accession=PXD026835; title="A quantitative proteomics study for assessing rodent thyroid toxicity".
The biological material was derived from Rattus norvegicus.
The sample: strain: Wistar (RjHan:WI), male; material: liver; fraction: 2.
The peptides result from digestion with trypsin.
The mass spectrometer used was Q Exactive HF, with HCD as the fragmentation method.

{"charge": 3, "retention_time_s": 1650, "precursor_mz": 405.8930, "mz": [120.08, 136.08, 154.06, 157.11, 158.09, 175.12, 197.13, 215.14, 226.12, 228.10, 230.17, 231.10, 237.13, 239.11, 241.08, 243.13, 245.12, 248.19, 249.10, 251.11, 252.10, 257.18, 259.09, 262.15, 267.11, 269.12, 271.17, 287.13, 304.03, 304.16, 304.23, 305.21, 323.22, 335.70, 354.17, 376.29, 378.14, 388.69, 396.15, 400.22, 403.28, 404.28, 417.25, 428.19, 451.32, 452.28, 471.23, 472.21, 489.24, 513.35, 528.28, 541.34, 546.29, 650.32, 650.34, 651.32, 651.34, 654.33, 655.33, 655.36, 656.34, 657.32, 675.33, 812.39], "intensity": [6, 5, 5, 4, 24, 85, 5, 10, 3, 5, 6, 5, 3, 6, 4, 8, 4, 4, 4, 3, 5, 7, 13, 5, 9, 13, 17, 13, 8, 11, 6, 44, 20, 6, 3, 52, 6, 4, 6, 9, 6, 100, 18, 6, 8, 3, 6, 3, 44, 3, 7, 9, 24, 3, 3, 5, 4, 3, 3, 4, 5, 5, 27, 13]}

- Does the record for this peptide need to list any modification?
  The answer is yes: a TMTpro tag on the N-terminus.

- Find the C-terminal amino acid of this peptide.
  R (arginine).

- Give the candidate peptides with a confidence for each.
  (tmtpro)-VHEEIER (secure, 99%)

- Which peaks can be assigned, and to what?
  y1-H2O at 157.11 | y1-NH3 at 158.09 | y1 at 175.12 | int(EI-CO) at 215.14 | int(EE-CO) at 231.10 | int(HE-CO) at 239.11 | int(EE-H2O) at 241.08 | int(EI) at 243.13 | int(HE-H2O) at 249.10 | int(EE) at 259.09 | int(HE) at 267.11 | b2++ at 271.17 | y2-NH3 at 287.13 | y2 at 304.16 | tag ion at 305.21 | b3++ at 335.70 | a1 at 376.29 | int(HEE-H2O) at 378.14 | int(HEE) at 396.15 | b4++ at 400.22 | b1 at 404.28 | y3 at 417.25 | a2 at 513.35 | y4-H2O at 528.28 | b2 at 541.34 | y4 at 546.29 | y5-H2O at 657.32 | y5 at 675.33 | y6 at 812.39